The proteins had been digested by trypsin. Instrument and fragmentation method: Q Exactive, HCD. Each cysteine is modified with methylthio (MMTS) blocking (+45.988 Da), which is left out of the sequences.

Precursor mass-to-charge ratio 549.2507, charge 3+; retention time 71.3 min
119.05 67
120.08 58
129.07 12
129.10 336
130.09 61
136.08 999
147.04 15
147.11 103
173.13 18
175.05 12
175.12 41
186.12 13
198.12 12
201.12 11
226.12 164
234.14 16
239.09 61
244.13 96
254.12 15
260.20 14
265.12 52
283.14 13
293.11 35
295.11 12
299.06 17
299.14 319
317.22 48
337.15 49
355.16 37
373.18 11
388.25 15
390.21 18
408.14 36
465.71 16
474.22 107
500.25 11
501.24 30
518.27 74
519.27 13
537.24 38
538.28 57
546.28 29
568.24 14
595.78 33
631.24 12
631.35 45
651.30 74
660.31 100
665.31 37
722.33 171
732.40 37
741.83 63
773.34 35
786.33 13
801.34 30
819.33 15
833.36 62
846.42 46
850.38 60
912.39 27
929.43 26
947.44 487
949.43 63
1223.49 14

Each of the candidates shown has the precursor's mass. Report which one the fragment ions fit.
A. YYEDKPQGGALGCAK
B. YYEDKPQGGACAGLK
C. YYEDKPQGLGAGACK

B = YYEDKPQGGACAGLK. Count of matched b and y ions: 11 for A, 14 for B and 10 for C.

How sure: very strong
Ions assigned: 129.07 int. GA | 129.10 y1-18 | 130.09 y1-17 | 136.08 imm. Y | 147.11 y1 | 198.12 int. PQ-28 | 226.12 int. PQ | 244.13 int. DK | 260.20 y2 | 265.12 int. YE-28 | 283.14 int. PQG | 293.11 int. YE | 299.14 a2 | 317.22 y3 | 388.25 y4 | 408.14 int. YED | 465.71 y10-17(2+) | 474.22 y10(2+) | 537.24 y5 | 538.28 y11(2+) | 595.78 y12(2+) | 651.30 y13-18(2+) | 660.31 y13(2+) | 665.31 y7 | 722.33 y8 | 741.83 y14(2+) | 833.36 y9-17 | 850.38 y9 | 947.44 y10